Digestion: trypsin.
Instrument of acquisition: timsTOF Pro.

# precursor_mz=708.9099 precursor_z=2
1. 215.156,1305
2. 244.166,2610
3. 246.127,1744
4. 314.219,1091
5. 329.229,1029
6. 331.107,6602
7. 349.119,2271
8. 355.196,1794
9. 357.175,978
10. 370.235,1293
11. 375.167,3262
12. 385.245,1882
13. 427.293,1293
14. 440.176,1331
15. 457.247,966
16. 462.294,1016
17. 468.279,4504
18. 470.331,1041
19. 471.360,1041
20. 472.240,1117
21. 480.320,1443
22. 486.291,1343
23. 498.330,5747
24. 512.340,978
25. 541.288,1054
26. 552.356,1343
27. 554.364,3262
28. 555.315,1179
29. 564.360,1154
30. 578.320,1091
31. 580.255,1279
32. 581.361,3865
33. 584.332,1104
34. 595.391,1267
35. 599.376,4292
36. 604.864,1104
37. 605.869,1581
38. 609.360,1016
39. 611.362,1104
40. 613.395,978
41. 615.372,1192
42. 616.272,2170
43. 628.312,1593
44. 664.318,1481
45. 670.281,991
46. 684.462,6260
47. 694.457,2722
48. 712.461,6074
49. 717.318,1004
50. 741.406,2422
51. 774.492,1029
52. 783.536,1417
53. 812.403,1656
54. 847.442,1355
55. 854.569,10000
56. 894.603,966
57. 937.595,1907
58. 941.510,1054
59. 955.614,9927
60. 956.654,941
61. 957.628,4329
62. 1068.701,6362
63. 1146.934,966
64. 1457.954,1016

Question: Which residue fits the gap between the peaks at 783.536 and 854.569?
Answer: The residue mass of alanine (A) is 71.037, which matches the gap of 71.033.

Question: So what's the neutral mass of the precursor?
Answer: It is 1415.805 Da, since (m/z − 1.00728) × 2 gives that value.

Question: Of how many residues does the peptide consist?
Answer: It has 13 residues.

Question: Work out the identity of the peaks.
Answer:
* 244.166 = y2
* 470.331 = y4
* 684.462 = y6
* 783.536 = y7
* 854.569 = y8
* 955.614 = y9
* 1068.701 = y10
* 349.119 = b3
* 937.595 = y9-H2O
* 605.869 = y11-H2O^2
* 331.107 = b3-H2O
* 616.272 = b6-H2O
* 375.167 = int(TC[Carbamidomethyl]L)
* 385.245 = int(LTAV)
* 427.293 = int(VTLL)

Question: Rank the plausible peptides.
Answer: STC[Carbamidomethyl]LTAVTLLLPK
Est. probability: 0.99
Runners-up: none close

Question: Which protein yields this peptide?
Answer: VWFD domain-containing protein (A0A8D0CRE4, Sander lucioperca), residues 391 to 403; number of other genes with the same peptide: 4.

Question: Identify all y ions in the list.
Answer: y2, y4, y6, y7, y8, y9 and y10.

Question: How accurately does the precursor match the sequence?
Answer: The theoretical m/z is 708.9102, which gives an error of -0.4 ppm.